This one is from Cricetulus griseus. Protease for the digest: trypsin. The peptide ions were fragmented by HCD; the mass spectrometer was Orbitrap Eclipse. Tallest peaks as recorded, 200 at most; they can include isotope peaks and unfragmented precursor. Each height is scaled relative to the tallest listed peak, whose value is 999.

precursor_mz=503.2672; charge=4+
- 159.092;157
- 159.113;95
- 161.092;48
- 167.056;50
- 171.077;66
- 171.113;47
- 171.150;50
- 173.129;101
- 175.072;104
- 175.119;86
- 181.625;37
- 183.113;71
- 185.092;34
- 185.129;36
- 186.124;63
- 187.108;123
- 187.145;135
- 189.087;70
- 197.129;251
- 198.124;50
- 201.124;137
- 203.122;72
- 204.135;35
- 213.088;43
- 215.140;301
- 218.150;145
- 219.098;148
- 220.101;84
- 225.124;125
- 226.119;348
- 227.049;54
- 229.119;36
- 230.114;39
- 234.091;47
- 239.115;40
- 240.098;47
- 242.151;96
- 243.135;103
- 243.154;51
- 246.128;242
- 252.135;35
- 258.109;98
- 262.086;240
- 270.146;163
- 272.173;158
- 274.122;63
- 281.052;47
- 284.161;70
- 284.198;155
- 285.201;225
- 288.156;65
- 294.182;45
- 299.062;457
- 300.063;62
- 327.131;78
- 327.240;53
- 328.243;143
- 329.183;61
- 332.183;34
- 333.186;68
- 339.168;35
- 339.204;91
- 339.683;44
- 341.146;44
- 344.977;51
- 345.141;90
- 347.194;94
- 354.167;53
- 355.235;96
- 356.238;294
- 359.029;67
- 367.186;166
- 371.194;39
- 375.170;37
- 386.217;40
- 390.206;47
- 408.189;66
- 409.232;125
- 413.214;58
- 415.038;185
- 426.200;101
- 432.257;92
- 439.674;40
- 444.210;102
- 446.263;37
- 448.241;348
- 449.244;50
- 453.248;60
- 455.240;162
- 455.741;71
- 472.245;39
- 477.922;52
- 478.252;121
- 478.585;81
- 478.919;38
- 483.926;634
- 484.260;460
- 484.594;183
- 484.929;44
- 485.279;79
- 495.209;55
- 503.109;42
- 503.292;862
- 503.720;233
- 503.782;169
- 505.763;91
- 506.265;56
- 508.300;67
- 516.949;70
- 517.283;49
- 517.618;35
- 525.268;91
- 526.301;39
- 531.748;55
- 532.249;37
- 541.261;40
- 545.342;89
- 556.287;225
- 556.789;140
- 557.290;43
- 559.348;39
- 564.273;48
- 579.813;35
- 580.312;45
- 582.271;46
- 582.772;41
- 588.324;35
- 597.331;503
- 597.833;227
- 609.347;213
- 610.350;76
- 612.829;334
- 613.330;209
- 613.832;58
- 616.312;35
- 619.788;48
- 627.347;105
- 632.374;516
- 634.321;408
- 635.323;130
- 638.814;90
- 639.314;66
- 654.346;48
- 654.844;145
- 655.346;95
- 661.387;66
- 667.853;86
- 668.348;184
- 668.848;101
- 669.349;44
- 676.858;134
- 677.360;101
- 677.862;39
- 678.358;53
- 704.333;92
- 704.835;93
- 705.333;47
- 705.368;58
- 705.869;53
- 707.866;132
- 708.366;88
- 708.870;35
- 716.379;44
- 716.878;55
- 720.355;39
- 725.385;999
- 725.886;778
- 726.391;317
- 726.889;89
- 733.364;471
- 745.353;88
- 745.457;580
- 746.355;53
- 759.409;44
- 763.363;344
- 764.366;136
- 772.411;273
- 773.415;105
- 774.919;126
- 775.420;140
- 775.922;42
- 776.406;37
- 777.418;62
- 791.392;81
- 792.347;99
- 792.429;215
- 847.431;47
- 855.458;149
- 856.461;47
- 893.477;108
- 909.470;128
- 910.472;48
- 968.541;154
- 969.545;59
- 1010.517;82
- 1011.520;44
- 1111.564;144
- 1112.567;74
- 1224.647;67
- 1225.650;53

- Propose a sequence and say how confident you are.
  SSTSVVPQITTHYTVHPR (99%)

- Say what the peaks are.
  175.072,b2
175.119,y1
258.109,b3-H2O
270.146,TSV-H2O internal
272.173,y2
288.156,TSV internal
339.204,PQI internal
345.141,b4-H2O
371.194,y9^3
409.232,y3
444.210,b5-H2O
453.248,ITTH internal
455.240,y7^2
455.741,y7^2 M+1
483.926,y12^3
484.260,y12^3 M+1
484.594,y12^3 M+2
484.929,y12^3 M+3
505.763,y8^2
506.265,y8^2 M+1
508.300,y4
516.949,y13^3
517.283,y13^3 M+1
517.618,y13^3 M+2
556.287,y9^2
556.789,y9^2 M+1
557.290,y9^2 M+2
609.347,y5
610.350,y5 M+1
612.829,y10^2
613.330,y10^2 M+1
613.832,y10^2 M+2
667.853,y11-H2O^2
668.348,y11-NH3^2
668.848,y11-NH3^2 M+1
669.349,y11-NH3^2 M+2
676.858,y11^2
677.360,y11^2 M+1
677.862,y11^2 M+2
678.358,PQITTH internal
716.379,y12-H2O^2
716.878,y12-NH3^2
725.385,y12^2
725.886,y12^2 M+1
726.391,y12^2 M+2
726.889,y12^2 M+3
772.411,y6
773.415,y6 M+1
774.919,y13^2
775.420,y13^2 M+1
775.922,y13^2 M+2
909.470,y7
910.472,y7 M+1
1010.517,y8
1011.520,y8 M+1
1111.564,y9
1112.567,y9 M+1
1224.647,y10
1225.650,y10 M+1

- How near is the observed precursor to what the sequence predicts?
  Theoretical m/z = 503.2655, thus error = +3.3 ppm.

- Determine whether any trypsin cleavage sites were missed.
  Zero.

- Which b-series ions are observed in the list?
  b2.